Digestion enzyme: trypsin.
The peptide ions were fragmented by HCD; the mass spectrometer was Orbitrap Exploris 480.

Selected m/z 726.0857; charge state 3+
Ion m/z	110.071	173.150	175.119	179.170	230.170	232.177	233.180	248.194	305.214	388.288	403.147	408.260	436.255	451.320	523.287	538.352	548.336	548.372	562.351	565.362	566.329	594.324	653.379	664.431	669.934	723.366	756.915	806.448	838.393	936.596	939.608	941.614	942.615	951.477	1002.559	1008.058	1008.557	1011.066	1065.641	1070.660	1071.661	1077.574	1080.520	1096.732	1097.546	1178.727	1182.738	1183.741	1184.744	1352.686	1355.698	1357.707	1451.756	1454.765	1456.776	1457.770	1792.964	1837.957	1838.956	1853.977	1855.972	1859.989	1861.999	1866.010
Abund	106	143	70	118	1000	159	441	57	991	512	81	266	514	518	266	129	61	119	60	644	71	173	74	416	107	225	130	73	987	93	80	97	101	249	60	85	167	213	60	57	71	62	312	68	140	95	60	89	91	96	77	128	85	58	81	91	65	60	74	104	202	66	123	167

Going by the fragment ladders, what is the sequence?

The precursor has m/z 726.0857 and charge 3+, which gives a neutral mass of 2175.235 Da.

y ions read from the C-terminal end; the starting point is water plus a proton (19.018):
y1 451.320: +432.302 = K(+304.21)
y2 565.362: +114.042 = N
y3 664.431: +99.069 = V
y4 1096.732: +432.301 = K(+304.21)
Gap between the last y ion and the whole peptide (MH+): 1079.51 = an unresolved gap

Starting from a proton (1.007), the b series reads from the N-terminus:
b1 436.255: +435.248 = M with the terminal +304.21
b2 523.287: +87.032 = S
b3 594.324: +71.037 = A
b4 723.366: +129.042 = E
b5 838.393: +115.027 = D
b6 951.477: +113.084 = L/I
b7 1080.520: +129.043 = E

[+304.2071]-MSAEDIEK[+304.2071]VNK[+304.2071] matches; calculated mass 2175.239 Da. Telling L from I takes more than these masses.

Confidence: 99%
Fragment annotation:
305.21,tag ion
403.15,int(SAED)
408.26,a1
436.26,b1
451.32,y1
523.29,b2
548.34,y2-NH3
562.35,int(EK[+304.2071])
565.36,y2
566.33,a3
594.32,b3
664.43,y3
669.93,y6++
723.37,b4
756.92,b8++
806.45,b9++
838.39,b5
951.48,b6
1080.52,b7
1096.73,y4